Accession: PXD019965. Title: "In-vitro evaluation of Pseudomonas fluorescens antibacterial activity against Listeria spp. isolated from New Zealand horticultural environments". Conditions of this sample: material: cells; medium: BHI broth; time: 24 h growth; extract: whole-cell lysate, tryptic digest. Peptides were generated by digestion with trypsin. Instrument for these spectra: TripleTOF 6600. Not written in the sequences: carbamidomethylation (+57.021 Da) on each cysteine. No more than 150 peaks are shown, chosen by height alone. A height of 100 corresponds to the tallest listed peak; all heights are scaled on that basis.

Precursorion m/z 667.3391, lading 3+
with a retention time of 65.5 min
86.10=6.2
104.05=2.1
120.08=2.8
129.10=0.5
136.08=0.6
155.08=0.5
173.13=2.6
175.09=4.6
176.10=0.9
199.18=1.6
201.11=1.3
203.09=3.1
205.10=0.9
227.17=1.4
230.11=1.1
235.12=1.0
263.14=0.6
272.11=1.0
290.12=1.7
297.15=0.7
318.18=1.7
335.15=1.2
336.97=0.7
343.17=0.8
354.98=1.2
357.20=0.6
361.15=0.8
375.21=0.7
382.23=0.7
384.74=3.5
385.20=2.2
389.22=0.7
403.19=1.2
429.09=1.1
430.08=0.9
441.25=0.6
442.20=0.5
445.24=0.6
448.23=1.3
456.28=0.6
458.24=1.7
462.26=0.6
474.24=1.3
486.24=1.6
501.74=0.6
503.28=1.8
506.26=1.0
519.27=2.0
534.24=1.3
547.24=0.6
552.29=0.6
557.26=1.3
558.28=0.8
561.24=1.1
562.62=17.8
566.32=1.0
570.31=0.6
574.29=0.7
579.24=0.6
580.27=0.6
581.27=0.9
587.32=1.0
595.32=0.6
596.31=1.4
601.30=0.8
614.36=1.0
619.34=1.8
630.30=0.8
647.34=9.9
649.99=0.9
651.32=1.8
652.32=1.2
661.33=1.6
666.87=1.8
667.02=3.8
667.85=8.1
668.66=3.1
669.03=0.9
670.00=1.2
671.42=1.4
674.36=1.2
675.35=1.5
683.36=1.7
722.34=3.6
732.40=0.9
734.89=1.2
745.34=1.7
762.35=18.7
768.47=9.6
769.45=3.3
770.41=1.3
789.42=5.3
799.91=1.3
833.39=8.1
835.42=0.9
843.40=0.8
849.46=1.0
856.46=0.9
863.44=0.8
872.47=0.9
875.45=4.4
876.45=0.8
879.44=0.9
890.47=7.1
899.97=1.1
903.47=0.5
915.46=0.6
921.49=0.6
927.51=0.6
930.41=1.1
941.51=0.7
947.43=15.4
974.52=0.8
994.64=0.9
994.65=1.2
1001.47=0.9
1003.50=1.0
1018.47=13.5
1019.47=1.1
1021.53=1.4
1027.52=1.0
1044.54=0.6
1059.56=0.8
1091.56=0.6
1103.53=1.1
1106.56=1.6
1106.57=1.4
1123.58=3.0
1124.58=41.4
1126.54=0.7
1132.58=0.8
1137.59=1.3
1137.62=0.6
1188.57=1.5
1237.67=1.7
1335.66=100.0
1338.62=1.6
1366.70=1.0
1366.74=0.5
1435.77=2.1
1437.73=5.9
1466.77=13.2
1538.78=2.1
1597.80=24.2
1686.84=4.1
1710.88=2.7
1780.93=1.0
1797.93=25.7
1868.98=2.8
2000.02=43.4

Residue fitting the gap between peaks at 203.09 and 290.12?
A gap of 87.03 fits serine (S), residue mass 87.03.

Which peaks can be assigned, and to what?
462.26 [y4]; 789.42 [y8]; 890.47 [y9]; 1027.52 [y10]; 1124.58 [y11]; 1237.67 [y12]; 619.34 [y12²⁺]; 683.36 [y13²⁺]; 1466.77 [y14]; 1597.80 [y15]; 1710.88 [y16]; 1797.93 [y17]; 1868.98 [y18]; 203.09 [b2]; 290.12 [b3]; 403.19 [b4]; 534.24 [b5]; 445.24 [y4-NH3]; 872.47 [y9-H2O]; 1106.57 [y11-H2O]; 674.36 [y13-H2O²⁺]; 1780.93 [y17-NH3]; 272.11 [b3-H2O]; 745.34 [b7-H2O]; 1335.66 [b13-H2O]; 175.09 [a2]; 375.21 [a4]; 661.33 [prec-H2O³⁺]; 2000.02 [prec]; 230.11 [internal TQ]; 235.12 [internal PH]; 361.15 [internal MTQ]; 474.24 [internal LMTQ]; 86.10 [L/I immonium]; 104.05 [M immonium]

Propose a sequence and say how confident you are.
{"MASLMTQIPHTAAGQTVSR": 0.99}